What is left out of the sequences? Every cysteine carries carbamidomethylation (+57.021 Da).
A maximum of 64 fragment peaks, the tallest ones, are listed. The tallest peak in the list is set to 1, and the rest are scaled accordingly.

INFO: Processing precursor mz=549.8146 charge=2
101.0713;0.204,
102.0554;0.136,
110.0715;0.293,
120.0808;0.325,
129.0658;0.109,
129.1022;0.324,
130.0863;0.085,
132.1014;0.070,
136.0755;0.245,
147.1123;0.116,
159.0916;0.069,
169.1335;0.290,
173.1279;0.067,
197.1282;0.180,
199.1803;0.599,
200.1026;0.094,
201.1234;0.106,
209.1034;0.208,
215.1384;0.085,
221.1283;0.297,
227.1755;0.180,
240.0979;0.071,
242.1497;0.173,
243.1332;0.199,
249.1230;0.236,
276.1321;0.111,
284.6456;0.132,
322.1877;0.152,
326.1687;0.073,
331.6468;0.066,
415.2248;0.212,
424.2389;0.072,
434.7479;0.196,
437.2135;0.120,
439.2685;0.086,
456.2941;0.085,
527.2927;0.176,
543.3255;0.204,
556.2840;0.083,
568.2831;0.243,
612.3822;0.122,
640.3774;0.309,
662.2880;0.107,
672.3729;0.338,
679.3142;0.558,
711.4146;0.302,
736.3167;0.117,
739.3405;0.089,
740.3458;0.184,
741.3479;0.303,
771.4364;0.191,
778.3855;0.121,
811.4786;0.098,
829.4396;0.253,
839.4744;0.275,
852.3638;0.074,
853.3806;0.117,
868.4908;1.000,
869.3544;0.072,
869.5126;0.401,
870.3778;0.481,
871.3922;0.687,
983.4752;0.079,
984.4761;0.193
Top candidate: RIEQIAQQL
Match probability: 90%
PTMs: none | Elemental formula: C47H83N15O15 | Calculated mass: 1097.6193 Da | Intensity explained: 17% | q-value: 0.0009 | Taxon: Homo sapiens
What each peak is:
101.0713;0.204 imm Q,
102.0554;0.136 imm E,
110.0715;0.293 ?,
120.0808;0.325 ?,
129.0658;0.109 ?,
129.1022;0.324 ?,
130.0863;0.085 ?,
132.1014;0.070 y1,
136.0755;0.245 ?,
147.1123;0.116 ?,
159.0916;0.069 ?,
169.1335;0.290 ?,
173.1279;0.067 ?,
197.1282;0.180 ?,
199.1803;0.599 ?,
200.1026;0.094 ?,
201.1234;0.106 ?,
209.1034;0.208 ?,
215.1384;0.085 ?,
221.1283;0.297 ?,
227.1755;0.180 ?,
240.0979;0.071 ?,
242.1497;0.173 y2-H2O,
243.1332;0.199 y2-NH3,
249.1230;0.236 ?,
276.1321;0.111 ?,
284.6456;0.132 ?,
322.1877;0.152 ?,
326.1687;0.073 ?,
331.6468;0.066 ?,
415.2248;0.212 ?,
424.2389;0.072 ?,
434.7479;0.196 ?,
437.2135;0.120 ?,
439.2685;0.086 ?,
456.2941;0.085 ?,
527.2927;0.176 b4,
543.3255;0.204 ?,
556.2840;0.083 ?,
568.2831;0.243 ?,
612.3822;0.122 a5,
640.3774;0.309 b5,
662.2880;0.107 ?,
672.3729;0.338 ?,
679.3142;0.558 ?,
711.4146;0.302 b6,
736.3167;0.117 ?,
739.3405;0.089 ?,
740.3458;0.184 ?,
741.3479;0.303 ?,
771.4364;0.191 ?,
778.3855;0.121 ?,
811.4786;0.098 a7,
829.4396;0.253 y7,
839.4744;0.275 b7,
852.3638;0.074 ?,
853.3806;0.117 ?,
868.4908;1.000 ?,
869.3544;0.072 ?,
869.5126;0.401 ?,
870.3778;0.481 ?,
871.3922;0.687 ?,
983.4752;0.079 ?,
984.4761;0.193 ?

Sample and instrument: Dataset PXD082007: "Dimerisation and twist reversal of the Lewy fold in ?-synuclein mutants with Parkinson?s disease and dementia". Organism: Homo sapiens. Conditions of this sample: material: brain; extract: sarkosyl-insoluble fraction; method: label-free LC-MS/MS, Q Exactive Plus. The digestion used trypsin. The fragmentation method was HCD.